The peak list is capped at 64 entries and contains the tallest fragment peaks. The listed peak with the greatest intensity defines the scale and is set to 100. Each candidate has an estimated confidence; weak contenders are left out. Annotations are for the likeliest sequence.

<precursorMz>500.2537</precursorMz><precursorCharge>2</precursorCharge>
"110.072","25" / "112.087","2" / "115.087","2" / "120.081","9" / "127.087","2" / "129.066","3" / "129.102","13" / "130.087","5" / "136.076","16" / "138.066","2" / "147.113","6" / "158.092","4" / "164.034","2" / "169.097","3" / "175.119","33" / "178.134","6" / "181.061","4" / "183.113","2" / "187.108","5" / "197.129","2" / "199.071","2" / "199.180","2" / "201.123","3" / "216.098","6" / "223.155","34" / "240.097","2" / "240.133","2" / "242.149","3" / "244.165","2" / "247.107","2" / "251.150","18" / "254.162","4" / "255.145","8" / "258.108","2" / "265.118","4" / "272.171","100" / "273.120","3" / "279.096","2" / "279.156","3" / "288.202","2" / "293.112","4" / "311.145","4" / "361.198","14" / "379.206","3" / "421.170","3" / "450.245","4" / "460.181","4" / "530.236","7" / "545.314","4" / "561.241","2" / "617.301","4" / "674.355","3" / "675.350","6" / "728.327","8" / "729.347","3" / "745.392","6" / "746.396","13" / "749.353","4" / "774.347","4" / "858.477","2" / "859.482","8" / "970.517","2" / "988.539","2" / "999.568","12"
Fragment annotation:
175.119  y1
272.171  y2
749.353  y6
251.150  b2
379.206  b3
450.245  b4
728.327  b6
158.092  y1-NH3
254.162  y2-H2O
255.145  y2-NH3
361.198  b3-H2O
223.155  a2
242.149  internal-IQ
279.096  internal-YD
110.072  imm. H
112.087  imm. R-NH3
136.076  imm. Y
Candidates, best first:
1. HIQAYDPR, 99%
Elemental formula: C44H66N14O13 | Calculated mass: 998.4934 Da | Mass error: -0.5 ppm | Bond coverage: 5 of 7 | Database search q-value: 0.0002 | Protein: glutamine synthetase (410066, A0A7M7IHS6) | Location: 326-333 | Order not shown by the fragments: H1-I2, Y5-D6

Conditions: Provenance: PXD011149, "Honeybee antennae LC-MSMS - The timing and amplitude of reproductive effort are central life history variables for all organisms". The sample was sourced from Apis mellifera. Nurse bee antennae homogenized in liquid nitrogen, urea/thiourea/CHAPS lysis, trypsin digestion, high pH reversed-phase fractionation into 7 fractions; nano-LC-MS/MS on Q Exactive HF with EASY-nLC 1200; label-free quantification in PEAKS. Digestion of the proteins employed trypsin.